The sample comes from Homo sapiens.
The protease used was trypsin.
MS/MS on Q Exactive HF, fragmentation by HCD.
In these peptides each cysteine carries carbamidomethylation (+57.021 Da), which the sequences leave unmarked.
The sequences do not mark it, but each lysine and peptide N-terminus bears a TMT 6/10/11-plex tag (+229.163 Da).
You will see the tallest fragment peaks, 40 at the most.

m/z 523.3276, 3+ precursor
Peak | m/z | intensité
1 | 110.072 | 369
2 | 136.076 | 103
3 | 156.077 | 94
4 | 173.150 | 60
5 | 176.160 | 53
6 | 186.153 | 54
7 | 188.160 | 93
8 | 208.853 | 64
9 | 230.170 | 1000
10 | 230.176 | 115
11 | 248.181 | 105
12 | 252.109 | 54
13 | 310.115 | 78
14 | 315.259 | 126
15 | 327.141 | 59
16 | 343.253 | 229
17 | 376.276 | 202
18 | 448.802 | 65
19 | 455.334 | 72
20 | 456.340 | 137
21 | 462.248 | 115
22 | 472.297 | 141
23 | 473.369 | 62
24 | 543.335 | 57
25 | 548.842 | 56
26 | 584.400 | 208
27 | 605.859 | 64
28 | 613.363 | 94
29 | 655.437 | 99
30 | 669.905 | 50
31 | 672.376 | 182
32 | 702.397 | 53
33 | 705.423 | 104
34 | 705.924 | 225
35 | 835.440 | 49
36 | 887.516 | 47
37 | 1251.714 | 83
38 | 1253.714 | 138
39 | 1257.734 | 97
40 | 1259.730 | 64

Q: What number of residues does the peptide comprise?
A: It contains 7 residues.

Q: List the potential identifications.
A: LEAEYKK
How sure: almost certain
Close rivals: none found

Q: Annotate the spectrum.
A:
y1	376.28
y3^2	448.80
y5^2	548.84
y6^2	613.36
b1	343.25
b2	472.30
b3	543.34
b4	672.38
b5	835.44
a1	315.26
imm Y	136.08
cleaved tag	230.17

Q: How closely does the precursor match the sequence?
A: Theoretical m/z 523.3269; mass error +1.3 ppm.

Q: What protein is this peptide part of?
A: SEC23-interacting protein (SEC23IP, Q9Y6Y8), residues 366 to 372.

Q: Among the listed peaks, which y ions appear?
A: y1, y3, y5 and y6.